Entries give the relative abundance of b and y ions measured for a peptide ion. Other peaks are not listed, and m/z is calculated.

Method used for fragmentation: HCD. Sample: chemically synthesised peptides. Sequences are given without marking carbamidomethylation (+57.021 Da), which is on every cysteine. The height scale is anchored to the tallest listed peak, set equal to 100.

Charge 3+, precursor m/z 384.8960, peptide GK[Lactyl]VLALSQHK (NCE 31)
147.113	100	y1
250.135	26	y4 2+
258.145	87	b2
271.171	6	b5 2+
284.172	40	y2
306.677	38	y5 2+
327.713	2	b6 2+
342.195	48	y6 2+
357.213	60	b3
398.737	31	y7 2+
412.230	24	y3
435.258	3	b8 2+
448.272	34	y8 2+
470.297	23	b4
499.262	98	y4
541.334	40	b5
612.346	59	y5
654.419	1	b6
683.383	86	y6
796.468	8	y7

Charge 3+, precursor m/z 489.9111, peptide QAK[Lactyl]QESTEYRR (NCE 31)
175.119	24	y1
200.103	7	b2
247.645	19	y3 2+
312.167	6	y4 2+
331.220	1	y2
362.690	5	y5 2+
400.219	7	b3
406.206	31	y6 2+
423.204	1	b7 2+
470.728	48	y7 2+
494.283	5	y3
528.278	1	b4
534.757	100	y8 2+
634.815	47	y9 2+
647.307	3	b10 2+
657.320	1	b5
670.334	22	y10 2+
724.374	1	y5
811.406	1	y6
974.443	1	b8
1068.507	1	y8

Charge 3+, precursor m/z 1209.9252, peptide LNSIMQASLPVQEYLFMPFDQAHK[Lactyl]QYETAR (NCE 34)
175.119	62	y1
228.134	51	b2
315.166	92	b3
347.204	25	y3
767.368	27	y6
831.897	24	y13 2+
967.484	31	y7
1175.580	25	y9
1303.639	52	y10
1662.787	100	y13

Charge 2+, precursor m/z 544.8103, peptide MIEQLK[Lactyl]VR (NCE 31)
175.119	19	y1
245.132	32	b2
274.187	18	y2
294.197	2	y4 2+
358.227	2	y5 2+
374.174	7	b3
408.220	1	b6 2+
422.748	1	y6 2+
474.303	29	y3
479.290	1	y7 2+
502.233	4	b4
587.388	27	y4
615.317	1	b5
715.446	35	y5
815.433	1	b6
844.489	100	y6
914.502	1	b7
957.573	13	y7

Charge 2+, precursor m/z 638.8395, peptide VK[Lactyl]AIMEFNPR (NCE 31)
175.119	61	y1
300.192	55	b2
308.180	3	b5 2+
371.229	72	b3
386.215	12	y3
397.187	1	y6 2+
484.313	5	b4
503.257	1	b8 2+
533.283	12	y4
615.353	4	b5
662.326	16	y5
744.396	1	b6
793.366	47	y6
906.450	34	y7
977.487	100	y8
1177.603	3	y9

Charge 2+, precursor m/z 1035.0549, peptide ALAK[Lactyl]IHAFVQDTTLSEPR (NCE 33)
175.119	20	y1
185.128	34	b2
256.166	13	b3
272.172	62	y2
401.214	9	y3
456.282	57	b4
488.246	9	y4
569.366	16	b5
706.425	35	b6
750.876	24	y13 2+
777.462	37	b7
803.426	41	y7
918.453	14	y8
924.530	13	b8
942.994	10	y16 2+
1023.599	15	b9
1046.511	26	y9
1145.580	39	y10
1292.648	88	y11
1363.685	100	y12
1500.744	87	y13
1613.828	27	y14

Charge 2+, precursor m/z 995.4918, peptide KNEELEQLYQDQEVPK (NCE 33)
147.113	18	y1
243.145	7	b2
244.166	100	y2
343.234	11	y3
372.188	5	b3
501.230	9	b4
600.335	7	y5
614.314	9	b5
695.828	4	b11 2+
715.362	8	y6
743.357	11	b6
843.421	8	y7
871.416	11	b7
984.500	26	b8
1006.484	20	y8
1119.568	12	y9
1147.563	15	b9
1247.627	10	y10
1275.622	9	b10
1376.669	12	y11
1390.649	10	b11
1489.753	7	y12
1518.707	4	b12
1647.750	9	b13
1746.818	14	b14
1747.839	5	y14
1861.881	4	y15

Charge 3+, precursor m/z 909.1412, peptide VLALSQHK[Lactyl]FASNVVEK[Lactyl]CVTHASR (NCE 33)
175.119	100	y1
213.160	82	b2
262.151	16	y2
284.197	29	b3
333.188	60	y3
470.247	21	y4
571.295	29	y5
734.401	29	b13 2+
949.547	26	b8
1368.727	26	b12

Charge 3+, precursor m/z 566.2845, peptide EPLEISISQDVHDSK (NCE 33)
147.113	23	y1
227.103	5	b2
234.145	38	y2
340.187	7	b3
349.172	17	y3
414.696	5	y7 2+
458.212	41	y8 2+
486.231	29	y4
514.754	16	y9 2+
558.270	23	y10 2+
585.299	21	y5
614.812	19	y11 2+
679.333	23	y12 2+
700.326	28	y6
828.385	12	y7
915.417	100	y8
1028.501	11	y9
1115.533	25	y10
1228.617	5	y11

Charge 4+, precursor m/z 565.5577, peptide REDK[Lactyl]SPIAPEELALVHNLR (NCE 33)
175.119	19	y1
270.156	6	y4 2+
286.151	5	b2
288.203	16	y2
301.151	6	b4 2+
319.690	3	y5 2+
344.667	17	b5 2+
356.189	1	b9 3+
376.232	2	y6 2+
393.193	24	b6 2+
401.178	16	b3
402.246	12	y3
411.751	4	y7 2+
430.910	31	y11 3+
449.735	3	b7 2+
454.589	2	y12 3+
468.293	5	y8 2+
485.254	2	b8 2+
532.814	8	y9 2+
539.305	43	y4
597.336	12	y10 2+
601.294	22	b4
638.373	37	y5
645.862	48	y11 2+
681.380	21	y12 2+
688.326	100	b5
737.922	2	y13 2+
751.457	35	y6
785.379	2	b6
786.449	2	y14 2+
811.425	2	b14 2+
822.494	48	y7
898.463	21	b7
935.578	20	y8
969.500	16	b8
1064.621	20	y9
1193.664	11	y10
1290.716	10	y11
1361.754	3	y12

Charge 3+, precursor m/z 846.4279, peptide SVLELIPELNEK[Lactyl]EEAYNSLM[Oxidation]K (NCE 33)
147.113	39	y1
187.108	65	b2
294.148	52	y2
300.192	48	b3
407.232	18	y3
429.234	100	b4
494.264	42	y4
542.318	78	b5
608.307	47	y5
655.403	19	b6
771.371	64	y6
842.408	51	y7
941.941	50	y15 2+
971.450	42	y8
998.483	7	y16 2+
1100.493	57	y9
1300.609	39	y10
1429.651	20	y11
1543.694	28	y12